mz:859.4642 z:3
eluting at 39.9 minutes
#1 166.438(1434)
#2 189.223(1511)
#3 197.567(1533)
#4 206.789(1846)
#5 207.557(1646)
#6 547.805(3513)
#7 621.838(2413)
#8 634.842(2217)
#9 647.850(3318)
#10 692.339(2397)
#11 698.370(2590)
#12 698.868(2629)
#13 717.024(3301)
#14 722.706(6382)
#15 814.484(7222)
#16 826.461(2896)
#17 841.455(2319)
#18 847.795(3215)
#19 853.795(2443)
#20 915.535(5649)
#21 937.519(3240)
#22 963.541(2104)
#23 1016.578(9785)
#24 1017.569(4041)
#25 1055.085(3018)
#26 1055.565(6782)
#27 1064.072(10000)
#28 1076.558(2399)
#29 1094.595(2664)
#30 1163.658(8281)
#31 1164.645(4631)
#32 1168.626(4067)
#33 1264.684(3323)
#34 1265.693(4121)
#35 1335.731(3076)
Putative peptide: QLGGM[+15.9949]KPIIGTEATFTTPWLTAVK 0.90
Theoretical neutral mass: 2575.3720 Da
Explained intensity: 49%
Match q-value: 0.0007
From protein: Receptor family ligand binding region (FEAC_17160, A0A0D8FU55)
Measured neutral mass: 2575.371 Da
Interpreted peaks:
y9: 1016.58
y10: 1163.66
y7: 814.48
y8: 915.54
y11 M+1: 1265.69
b11-H2O^2: 547.81
y11: 1264.68
b13-H2O^2: 647.85
b9-NH3: 937.52
y12: 1335.73
b11-H2O: 1094.60
b14-NH3^2: 698.87
b14-H2O^2: 698.37
precursor-NH3^3: 853.80
b8: 841.46

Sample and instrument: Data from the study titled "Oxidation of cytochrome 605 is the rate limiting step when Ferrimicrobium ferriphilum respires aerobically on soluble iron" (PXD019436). The biological source of the sample is Ferrimicrobium acidiphilum DSM 19497. Conditions of this sample: strain: DSM 19497; material: cells. Protease: trypsin. How were the spectra acquired? On Orbitrap Fusion, using HCD.